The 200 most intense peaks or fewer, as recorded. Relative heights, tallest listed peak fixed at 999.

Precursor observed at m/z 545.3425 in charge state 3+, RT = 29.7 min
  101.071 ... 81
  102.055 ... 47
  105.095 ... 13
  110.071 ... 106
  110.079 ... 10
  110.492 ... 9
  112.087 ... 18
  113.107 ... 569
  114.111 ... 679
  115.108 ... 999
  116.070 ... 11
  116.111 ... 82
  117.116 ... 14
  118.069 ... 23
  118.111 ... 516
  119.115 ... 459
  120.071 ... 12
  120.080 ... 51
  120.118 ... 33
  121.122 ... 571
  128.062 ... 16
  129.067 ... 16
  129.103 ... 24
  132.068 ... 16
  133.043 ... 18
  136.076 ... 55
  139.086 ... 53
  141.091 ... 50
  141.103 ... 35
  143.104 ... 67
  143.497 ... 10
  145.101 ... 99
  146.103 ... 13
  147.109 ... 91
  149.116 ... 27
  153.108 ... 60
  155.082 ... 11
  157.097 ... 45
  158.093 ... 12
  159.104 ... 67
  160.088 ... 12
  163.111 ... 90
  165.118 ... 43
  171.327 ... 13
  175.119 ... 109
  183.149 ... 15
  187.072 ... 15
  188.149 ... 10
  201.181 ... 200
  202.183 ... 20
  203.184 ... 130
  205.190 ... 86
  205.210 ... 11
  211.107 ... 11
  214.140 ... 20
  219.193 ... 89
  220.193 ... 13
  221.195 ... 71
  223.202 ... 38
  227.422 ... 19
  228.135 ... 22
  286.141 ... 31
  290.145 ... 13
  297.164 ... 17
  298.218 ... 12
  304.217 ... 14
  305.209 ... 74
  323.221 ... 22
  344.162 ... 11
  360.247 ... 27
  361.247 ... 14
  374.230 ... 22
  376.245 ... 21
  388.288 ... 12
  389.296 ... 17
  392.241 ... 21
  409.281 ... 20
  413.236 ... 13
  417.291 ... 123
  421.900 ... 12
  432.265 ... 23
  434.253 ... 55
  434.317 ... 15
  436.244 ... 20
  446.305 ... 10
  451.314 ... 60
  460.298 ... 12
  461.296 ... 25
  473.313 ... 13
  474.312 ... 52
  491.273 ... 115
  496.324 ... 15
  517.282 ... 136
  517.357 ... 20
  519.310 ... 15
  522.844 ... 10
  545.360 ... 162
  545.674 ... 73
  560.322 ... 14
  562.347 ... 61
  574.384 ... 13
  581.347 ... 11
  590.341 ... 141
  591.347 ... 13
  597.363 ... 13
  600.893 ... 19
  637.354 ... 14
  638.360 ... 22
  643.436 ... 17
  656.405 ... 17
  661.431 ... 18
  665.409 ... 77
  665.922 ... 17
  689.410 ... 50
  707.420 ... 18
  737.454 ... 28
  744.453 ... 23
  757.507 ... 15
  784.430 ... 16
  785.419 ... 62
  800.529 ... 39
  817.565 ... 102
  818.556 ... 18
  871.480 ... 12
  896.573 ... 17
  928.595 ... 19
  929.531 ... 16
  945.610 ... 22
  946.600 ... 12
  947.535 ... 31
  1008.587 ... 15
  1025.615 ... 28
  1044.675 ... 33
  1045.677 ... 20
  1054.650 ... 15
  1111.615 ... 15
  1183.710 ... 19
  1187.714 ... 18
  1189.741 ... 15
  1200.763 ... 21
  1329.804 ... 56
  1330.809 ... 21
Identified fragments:
101.07,imm(Q)
102.06,imm(E)
112.09,imm(R-NH3)
113.11,tag reporter
114.11,tag reporter
115.11,tag reporter
116.11,tag reporter
117.12,tag reporter
118.11,tag reporter
119.12,tag reporter
120.12,tag reporter
121.12,tag reporter
158.09,y1-NH3
175.12,y1
304.22,y2 2+
305.21,whole tag
409.28,y4 2+
434.25,b1
473.31,y5 2+
491.27,b2
522.84,y6 2+
562.35,a3
590.34,b3
591.35,b3 isotope
600.89,y8 2+
689.41,b4
800.53,y4-NH3
817.57,y4
928.60,y5-NH3
945.61,y5
1044.68,y6
1045.68,y6 isotope
1200.76,y8
Top candidate: (itraq8)-EGVVQPLK(itraq8)R
Confidence: confident
Mass error: -4.9 ppm
Explained intensity: 58%
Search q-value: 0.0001
Order not fixed by the main ion series: P6-L7

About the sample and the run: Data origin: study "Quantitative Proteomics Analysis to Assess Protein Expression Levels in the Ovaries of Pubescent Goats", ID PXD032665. Sample origin: Capra hircus. Recorded for this sample: strain: Anhui white goat; material: ovary; itraq mix: prepubertal and pubertal ovaries. The digest was prepared with trypsin. Instrument used: Q Exactive HF.